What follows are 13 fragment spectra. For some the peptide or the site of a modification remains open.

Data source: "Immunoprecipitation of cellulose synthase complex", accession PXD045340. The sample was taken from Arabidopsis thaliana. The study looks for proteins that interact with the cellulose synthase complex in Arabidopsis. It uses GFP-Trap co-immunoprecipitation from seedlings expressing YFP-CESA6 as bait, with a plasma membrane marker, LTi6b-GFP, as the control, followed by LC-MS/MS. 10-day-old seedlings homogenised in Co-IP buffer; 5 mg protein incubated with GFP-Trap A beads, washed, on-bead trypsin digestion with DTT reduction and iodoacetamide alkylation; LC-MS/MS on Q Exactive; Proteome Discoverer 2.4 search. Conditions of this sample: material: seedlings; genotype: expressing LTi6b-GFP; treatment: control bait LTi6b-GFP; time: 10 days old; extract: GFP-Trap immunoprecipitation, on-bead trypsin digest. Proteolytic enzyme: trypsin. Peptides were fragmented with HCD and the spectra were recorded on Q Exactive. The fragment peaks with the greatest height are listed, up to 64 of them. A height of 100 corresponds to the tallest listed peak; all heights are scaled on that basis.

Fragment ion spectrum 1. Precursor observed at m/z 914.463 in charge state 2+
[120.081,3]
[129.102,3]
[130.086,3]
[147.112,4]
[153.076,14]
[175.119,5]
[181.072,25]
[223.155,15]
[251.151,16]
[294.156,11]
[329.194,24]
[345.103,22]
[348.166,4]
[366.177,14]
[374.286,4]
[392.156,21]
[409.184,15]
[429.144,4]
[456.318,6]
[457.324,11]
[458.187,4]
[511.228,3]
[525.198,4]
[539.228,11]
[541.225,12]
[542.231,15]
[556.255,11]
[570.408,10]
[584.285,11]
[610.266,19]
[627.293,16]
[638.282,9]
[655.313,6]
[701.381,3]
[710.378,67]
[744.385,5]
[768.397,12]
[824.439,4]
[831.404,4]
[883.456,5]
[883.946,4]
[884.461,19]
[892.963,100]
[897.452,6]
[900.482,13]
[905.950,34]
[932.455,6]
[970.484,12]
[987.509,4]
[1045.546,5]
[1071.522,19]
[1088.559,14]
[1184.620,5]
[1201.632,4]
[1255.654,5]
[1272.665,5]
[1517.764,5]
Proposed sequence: (carb)-HIDFALTSPFGGGRPGR
Confidence in the match: highly likely
Not ruled out: none
Mods: carbamylation on the N-terminus | Species: Arabidopsis thaliana | Order taken from the database: P9-R14, P15-G16
Peaks accounted for:
* 120.081 = F immonium
* 153.076 = a1+
* 175.119 = y1+
* 181.072 = b1+
* 294.156 = b2+
* 329.194 = y3+
* 409.184 = b3+
* 556.255 = b4+
* 627.293 = b5+
* 701.381 = y14-H2O++
* 710.378 = y14++
* 824.439 = y16++
* 883.456 = y9-NH3+
* 900.482 = y9+
* 905.950 = precursor-NH3++
* 970.484 = y10-NH3+
* 987.509 = y10+
* 1071.522 = y11-NH3+
* 1088.559 = y11+
* 1184.620 = y12-NH3+
* 1201.632 = y12+
* 1255.654 = y13-NH3+
* 1272.665 = y13+
* 1517.764 = y15-NH3+

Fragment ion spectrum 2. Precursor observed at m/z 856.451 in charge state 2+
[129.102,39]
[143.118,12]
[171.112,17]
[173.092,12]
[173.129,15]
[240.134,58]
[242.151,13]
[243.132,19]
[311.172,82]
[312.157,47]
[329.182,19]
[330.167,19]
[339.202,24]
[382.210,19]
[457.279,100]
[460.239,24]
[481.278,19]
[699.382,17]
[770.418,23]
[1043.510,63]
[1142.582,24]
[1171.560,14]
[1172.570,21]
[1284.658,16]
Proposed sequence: AVASVAAVSADAGGGAPAAAK
Confidence in the match: highly likely
Not ruled out: none
Mods: none | Order taken from the database: A1-V2, S9-D11, G13-A16, P17-K21
Peaks accounted for:
* 129.102 = y1-H2O+
* 143.118 = a2+
* 171.112 = b2+
* 240.134 = int. APA
* 242.151 = b3+
* 311.172 = b4-H2O+
* 329.182 = b4+
* 457.279 = y5+
* 481.278 = b6-H2O+
* 699.382 = y9+
* 770.418 = y10+
* 1043.510 = y13+
* 1142.582 = y14+
* 1284.658 = y16+

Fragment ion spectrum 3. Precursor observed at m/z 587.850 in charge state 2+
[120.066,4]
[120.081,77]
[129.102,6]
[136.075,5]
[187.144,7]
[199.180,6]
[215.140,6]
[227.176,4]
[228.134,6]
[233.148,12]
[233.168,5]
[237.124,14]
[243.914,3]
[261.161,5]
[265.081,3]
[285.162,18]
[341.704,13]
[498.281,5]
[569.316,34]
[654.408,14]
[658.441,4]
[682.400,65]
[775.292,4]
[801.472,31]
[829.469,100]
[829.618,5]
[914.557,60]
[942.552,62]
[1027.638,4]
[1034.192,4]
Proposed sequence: RVNQAIFLLT
Confidence in the match: about even
Not ruled out: RVNQAIFLIT (about even)
Leucine and isoleucine cannot be told apart here.
Peaks accounted for, taking the likeliest candidate:
* 120.066 = y1+
* 120.081 = F immonium
* 199.180 = int. LL-CO
* 215.140 = y2-H2O+
* 227.176 = int. LL
* 233.148 = y2+
* 261.161 = int. IF
* 285.162 = b5++
* 341.704 = b6++
* 498.281 = b4+
* 569.316 = b5+
* 654.408 = a6+
* 682.400 = b6+
* 801.472 = a7+
* 829.469 = b7+
* 914.557 = a8+
* 942.552 = b8+

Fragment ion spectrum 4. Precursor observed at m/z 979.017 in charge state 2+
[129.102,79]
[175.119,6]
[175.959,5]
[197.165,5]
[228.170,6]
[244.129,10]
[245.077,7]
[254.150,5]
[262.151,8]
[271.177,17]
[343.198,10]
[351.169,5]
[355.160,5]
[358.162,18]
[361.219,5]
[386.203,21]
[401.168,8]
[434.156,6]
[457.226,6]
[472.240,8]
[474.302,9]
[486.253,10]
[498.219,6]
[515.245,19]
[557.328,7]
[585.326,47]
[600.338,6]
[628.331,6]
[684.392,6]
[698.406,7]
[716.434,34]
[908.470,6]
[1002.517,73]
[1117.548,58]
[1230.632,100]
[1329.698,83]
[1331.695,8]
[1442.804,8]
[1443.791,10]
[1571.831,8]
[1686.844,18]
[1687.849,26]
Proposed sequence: (carb)-VKDEIVLDGNDIELVSR
Confidence in the match: more likely than not
Not ruled out: VK(carb)DEIVLDGNDIELVSR (less likely)
The site of the modification is ambiguous.
Peaks accounted for, taking the likeliest candidate:
* 175.119 = y1+
* 244.129 = int. KD
* 245.077 = int. DE
* 254.150 = b2-NH3+
* 262.151 = y2+
* 271.177 = b2+
* 358.162 = int. DEI
* 361.219 = y3+
* 386.203 = b3+
* 457.226 = int. DEIV
* 474.302 = y4+
* 486.253 = int. KDEI
* 498.219 = b4-NH3+
* 515.245 = b4+
* 600.338 = a5+
* 628.331 = b5+
* 716.434 = y6+
* 1002.517 = y9+
* 1117.548 = y10+
* 1230.632 = y11+
* 1329.698 = y12+
* 1571.831 = y14+
* 1686.844 = y15+
* 1687.849 = y15+ M+1

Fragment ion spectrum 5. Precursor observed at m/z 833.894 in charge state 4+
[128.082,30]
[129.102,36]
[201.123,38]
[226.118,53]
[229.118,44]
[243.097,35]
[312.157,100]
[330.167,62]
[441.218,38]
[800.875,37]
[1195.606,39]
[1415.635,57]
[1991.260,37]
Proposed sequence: VETVPQWLDSQEGVYGKPAQEDFTADHER at M+1
Confidence in the match: about even
Not ruled out: none
Peaks accounted for:
* 201.123 = a2+
* 226.118 = int. PQ
* 229.118 = b2+
* 312.157 = b3-H2O+
* 330.167 = b3+
* 441.218 = y3+
* 800.875 = y14++
* 1415.635 = y12+

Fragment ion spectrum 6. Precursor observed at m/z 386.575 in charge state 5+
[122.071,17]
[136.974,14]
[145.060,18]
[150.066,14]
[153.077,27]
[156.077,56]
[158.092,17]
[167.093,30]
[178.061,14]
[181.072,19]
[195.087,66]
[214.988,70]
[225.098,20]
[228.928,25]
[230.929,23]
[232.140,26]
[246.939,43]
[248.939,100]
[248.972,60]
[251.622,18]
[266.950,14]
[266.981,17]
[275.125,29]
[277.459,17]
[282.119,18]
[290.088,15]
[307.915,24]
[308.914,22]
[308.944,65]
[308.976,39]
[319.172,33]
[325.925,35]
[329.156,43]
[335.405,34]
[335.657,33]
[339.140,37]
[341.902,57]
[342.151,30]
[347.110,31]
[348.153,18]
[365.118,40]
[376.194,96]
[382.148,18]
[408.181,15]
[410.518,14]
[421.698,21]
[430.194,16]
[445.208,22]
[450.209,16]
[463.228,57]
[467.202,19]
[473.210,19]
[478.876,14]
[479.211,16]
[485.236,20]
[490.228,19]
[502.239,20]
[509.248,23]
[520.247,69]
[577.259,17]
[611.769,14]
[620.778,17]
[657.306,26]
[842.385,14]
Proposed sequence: (carb)-HGSGLGHSSSHGQHGSGSGR
Confidence in the match: less likely
Not ruled out: none
Peaks accounted for:
* 153.077 = a1+
* 158.092 = y1-NH3+
* 181.072 = b1+
* 232.140 = y2+
* 251.622 = y6-H2O++
* 282.119 = int. GHS
* 319.172 = y3+
* 329.156 = y7++
* 339.140 = int. HGSG
* 376.194 = y4+
* 382.148 = b4+
* 421.698 = y9++
* 463.228 = y5+
* 478.876 = y15+++
* 479.211 = y15+++ M+1
* 490.228 = y10++
* 502.239 = y6-H2O+
* 520.247 = y6+
* 577.259 = y12++
* 611.769 = y13-H2O++
* 620.778 = y13++
* 657.306 = y7+
* 842.385 = y9+

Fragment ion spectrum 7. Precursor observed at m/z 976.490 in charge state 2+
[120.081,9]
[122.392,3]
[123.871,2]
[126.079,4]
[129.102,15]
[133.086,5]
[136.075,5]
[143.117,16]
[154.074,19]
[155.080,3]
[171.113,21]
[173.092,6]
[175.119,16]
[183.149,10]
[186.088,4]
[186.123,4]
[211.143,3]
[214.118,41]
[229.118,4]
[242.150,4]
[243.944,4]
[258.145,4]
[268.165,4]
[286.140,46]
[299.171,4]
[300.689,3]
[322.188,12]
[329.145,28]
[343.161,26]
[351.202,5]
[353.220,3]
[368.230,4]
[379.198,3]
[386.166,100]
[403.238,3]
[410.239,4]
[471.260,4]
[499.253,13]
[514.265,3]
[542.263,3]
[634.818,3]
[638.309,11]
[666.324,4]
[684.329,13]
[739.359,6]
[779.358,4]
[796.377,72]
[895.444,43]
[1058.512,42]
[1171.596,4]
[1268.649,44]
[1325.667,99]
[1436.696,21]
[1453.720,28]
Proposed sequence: (carb)-GLDGLQGPIYVGTGC(cam)VFR
Confidence in the match: about even
Not ruled out: (carb)-GLDGIQGPIYVGTGC(cam)VFR (about even)
Leucine and isoleucine cannot be told apart here.
Peaks accounted for, taking the likeliest candidate:
* 120.081 = F immonium
* 136.075 = Y immonium
* 143.117 = int. GL-CO
* 155.080 = int. GP
* 171.113 = int. GL
* 175.119 = y1+
* 183.149 = int. PI-CO
* 186.088 = int. QG
* 186.123 = a2+
* 211.143 = int. PI
* 214.118 = b2+
* 229.118 = int. LD
* 242.150 = int. LQ
* 258.145 = int. VGT
* 268.165 = int. GPI
* 286.140 = int. LDG
* 299.171 = int. GLQ
* 322.188 = y2+
* 329.145 = b3+
* 386.166 = b4+
* 471.260 = a5+
* 499.253 = b5+
* 634.818 = y11++
* 638.309 = y5+
* 666.324 = b7-H2O+
* 684.329 = b7+
* 739.359 = y6+
* 779.358 = y7-NH3+
* 796.377 = y7+
* 895.444 = y8+
* 1058.512 = y9+
* 1171.596 = y10+
* 1268.649 = y11+
* 1325.667 = y12+
* 1436.696 = y13-NH3+
* 1453.720 = y13+

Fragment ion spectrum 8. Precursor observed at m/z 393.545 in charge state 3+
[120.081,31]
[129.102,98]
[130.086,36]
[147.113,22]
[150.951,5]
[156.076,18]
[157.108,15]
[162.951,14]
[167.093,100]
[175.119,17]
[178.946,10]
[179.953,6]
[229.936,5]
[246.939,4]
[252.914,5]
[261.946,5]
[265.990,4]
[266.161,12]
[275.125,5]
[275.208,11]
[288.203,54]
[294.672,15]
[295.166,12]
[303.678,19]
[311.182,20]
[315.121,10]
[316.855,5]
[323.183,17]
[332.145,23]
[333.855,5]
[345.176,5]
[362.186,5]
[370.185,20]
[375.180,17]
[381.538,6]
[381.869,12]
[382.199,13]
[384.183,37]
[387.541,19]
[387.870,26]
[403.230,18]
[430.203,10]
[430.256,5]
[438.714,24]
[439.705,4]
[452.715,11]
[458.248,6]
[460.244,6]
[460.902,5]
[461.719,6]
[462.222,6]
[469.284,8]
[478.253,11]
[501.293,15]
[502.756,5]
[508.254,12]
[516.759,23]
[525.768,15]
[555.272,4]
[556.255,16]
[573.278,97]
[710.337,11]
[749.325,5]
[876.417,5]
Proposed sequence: RPGFDHH(cam)KK
Confidence in the match: more likely than not
Not ruled out: RPGFDH(cam)HKK (less likely)
The site of the modification is ambiguous.
Peaks accounted for, taking the likeliest candidate:
* 120.081 = F immonium
* 129.102 = y1-H2O+
* 130.086 = y1-NH3+
* 147.113 = y1+
* 275.208 = y2+
* 295.166 = y4-NH3++
* 303.678 = y4++
* 311.182 = b3+
* 387.541 = precursor-H2O+++
* 387.870 = precursor-NH3+++
* 430.256 = a4+
* 452.715 = b7++
* 458.248 = b4+
* 460.244 = int. HH(cam)K
* 469.284 = y3+
* 502.756 = y8-H2O++
* 516.759 = b8++
* 555.272 = b5-H2O+
* 556.255 = b5-NH3+
* 573.278 = b5+
* 710.337 = b6+

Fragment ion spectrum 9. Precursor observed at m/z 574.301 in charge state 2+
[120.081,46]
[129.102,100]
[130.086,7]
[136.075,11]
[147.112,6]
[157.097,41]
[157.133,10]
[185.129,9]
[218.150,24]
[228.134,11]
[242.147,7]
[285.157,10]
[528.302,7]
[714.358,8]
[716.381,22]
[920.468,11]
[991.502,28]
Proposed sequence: (carb)-IAGFSTHLMK
Confidence in the match: highly likely
Not ruled out: none
Mods: carbamylation on the N-terminus | Order taken from the database: S5-T6, H7-M9
Peaks accounted for:
* 120.081 = F immonium
* 129.102 = a1+
* 130.086 = y1-NH3+
* 147.112 = y1+
* 157.097 = b1+
* 228.134 = b2+
* 285.157 = b3+
* 528.302 = y4+
* 716.381 = y6+
* 920.468 = y8+
* 991.502 = y9+

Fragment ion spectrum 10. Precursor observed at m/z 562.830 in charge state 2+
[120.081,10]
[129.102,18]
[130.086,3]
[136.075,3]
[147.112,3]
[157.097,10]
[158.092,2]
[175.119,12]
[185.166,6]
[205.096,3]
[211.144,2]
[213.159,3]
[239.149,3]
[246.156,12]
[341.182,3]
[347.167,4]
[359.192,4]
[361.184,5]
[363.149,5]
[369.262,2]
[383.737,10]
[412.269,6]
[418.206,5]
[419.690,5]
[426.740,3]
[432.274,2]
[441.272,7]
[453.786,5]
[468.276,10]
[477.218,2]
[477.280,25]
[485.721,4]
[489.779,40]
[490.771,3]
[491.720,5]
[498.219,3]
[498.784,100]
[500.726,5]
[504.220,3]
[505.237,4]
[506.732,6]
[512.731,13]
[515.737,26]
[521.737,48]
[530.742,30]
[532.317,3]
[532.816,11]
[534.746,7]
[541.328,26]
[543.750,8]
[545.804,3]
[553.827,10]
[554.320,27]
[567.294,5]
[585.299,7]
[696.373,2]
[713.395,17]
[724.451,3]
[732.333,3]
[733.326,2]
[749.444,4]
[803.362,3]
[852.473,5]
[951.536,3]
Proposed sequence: (carb)-LVRPTRPDK
Confidence in the match: highly likely
Not ruled out: none
Mods: carbamylation on the N-terminus | Order taken from the database: V2-R3, P4-R6, P7-D8
Peaks accounted for:
* 129.102 = a1+
* 130.086 = y1-NH3+
* 147.112 = y1+
* 157.097 = b1+
* 246.156 = b4-H2O++
* 341.182 = y3-H2O+
* 359.192 = y3+
* 383.737 = b6++
* 412.269 = b3+
* 426.740 = y7-NH3++
* 489.779 = b8++
* 553.827 = precursor-H2O++
* 554.320 = precursor-NH3++
* 696.373 = y6-NH3+
* 713.395 = y6+
* 749.444 = b6-NH3+
* 852.473 = y7-NH3+
* 951.536 = y8-NH3+

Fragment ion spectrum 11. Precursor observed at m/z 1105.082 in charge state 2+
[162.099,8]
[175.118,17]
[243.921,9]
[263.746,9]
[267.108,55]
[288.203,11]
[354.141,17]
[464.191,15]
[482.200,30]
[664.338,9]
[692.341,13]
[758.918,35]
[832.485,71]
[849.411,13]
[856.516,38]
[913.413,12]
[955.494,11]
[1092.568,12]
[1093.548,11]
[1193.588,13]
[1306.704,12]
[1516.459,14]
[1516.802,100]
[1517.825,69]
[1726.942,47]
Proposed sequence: HESQPIPLLTHGHTVSGEIR at M+1
Confidence in the match: almost certain
Not ruled out: none
Mods: none | Order taken from the database: H1-E2, P5-I6, P7-L8, G12-E18
Peaks accounted for:
* 175.118 = y1+
* 267.108 = b2+
* 288.203 = y2+
* 354.141 = b3+
* 464.191 = b4-H2O+
* 482.200 = b4+
* 664.338 = a6+
* 692.341 = b6+
* 758.918 = y14++
* 955.494 = y9+
* 1092.568 = y10+
* 1193.588 = y11+
* 1306.704 = y12+
* 1516.802 = y14+
* 1726.942 = y16+

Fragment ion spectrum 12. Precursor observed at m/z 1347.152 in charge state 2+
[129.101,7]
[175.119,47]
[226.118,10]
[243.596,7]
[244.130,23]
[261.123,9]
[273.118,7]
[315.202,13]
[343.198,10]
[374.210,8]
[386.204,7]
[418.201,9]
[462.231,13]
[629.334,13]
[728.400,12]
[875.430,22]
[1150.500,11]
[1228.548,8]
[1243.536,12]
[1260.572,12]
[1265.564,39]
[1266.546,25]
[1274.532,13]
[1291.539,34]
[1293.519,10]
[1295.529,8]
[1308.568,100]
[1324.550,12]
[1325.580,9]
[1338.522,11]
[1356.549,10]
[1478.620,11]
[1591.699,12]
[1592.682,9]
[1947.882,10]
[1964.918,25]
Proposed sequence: VSGVLSNAPYLLNVDC(cam)DHYINNSK at M+1
Confidence in the match: highly likely
Not ruled out: none
Mods: carbamidomethylation on C16 | Order taken from the database: V1-G3, L5-A8, P9-L11, N13-D15, C16-D17, H18-I20, N21-K24
Peaks accounted for:
* 129.101 = y1-H2O+
* 226.118 = b3-H2O+
* 244.130 = b3+
* 273.118 = int. SNA
* 315.202 = a4+
* 343.198 = b4+
* 374.210 = int. PYL
* 386.204 = int. LSNA
* 462.231 = y4+
* 728.400 = b8+
* 875.430 = y7+
* 1150.500 = y9+
* 1478.620 = y12+
* 1591.699 = y13+
* 1947.882 = y16-NH3+
* 1964.918 = y16+

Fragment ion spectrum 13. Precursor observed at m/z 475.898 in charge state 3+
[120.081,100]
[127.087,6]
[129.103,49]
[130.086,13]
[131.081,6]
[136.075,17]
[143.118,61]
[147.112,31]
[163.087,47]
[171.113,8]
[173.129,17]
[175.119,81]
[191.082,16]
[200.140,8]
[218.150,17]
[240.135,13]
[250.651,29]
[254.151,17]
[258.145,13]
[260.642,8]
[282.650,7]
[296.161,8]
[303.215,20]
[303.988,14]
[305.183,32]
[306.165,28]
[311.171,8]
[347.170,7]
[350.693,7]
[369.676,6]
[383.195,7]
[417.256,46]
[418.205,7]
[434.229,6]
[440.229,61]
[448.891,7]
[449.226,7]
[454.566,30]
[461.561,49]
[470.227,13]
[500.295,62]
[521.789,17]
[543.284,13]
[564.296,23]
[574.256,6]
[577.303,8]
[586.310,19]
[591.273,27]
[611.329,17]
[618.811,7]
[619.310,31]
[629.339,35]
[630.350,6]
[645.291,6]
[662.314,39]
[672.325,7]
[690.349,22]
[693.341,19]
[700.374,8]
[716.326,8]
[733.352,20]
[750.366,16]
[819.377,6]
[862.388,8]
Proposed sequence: (cam)-FEKEAAEM(ox)NKR
Confidence in the match: about even
Not ruled out: FE(cam)KEAAEM(ox)NKR (less likely); FEK(cam)EAAEM(ox)NKR (less likely); FEKE(cam)AAEM(ox)NKR (less likely)
The site of the modification is ambiguous.
Peaks accounted for, taking the likeliest candidate:
* 120.081 = F immonium
* 175.119 = y1+
* 250.651 = y4-CH4SO++
* 282.650 = y4++
* 303.215 = y2+
* 347.170 = y5++
* 417.256 = y3+
* 418.205 = y7++
* 454.566 = precursor-CH4SO+++
* 470.227 = precursor-NH3+++
* 500.295 = y4-CH4SO+
* 564.296 = y4+
* 574.256 = b4-NH3+
* 591.273 = b4+
* 629.339 = y5-CH4SO+
* 645.291 = b5-NH3+
* 662.314 = b5+
* 693.341 = y5+
* 700.374 = y6-CH4SO+
* 716.326 = b6-NH3+
* 733.352 = b6+
* 862.388 = b7+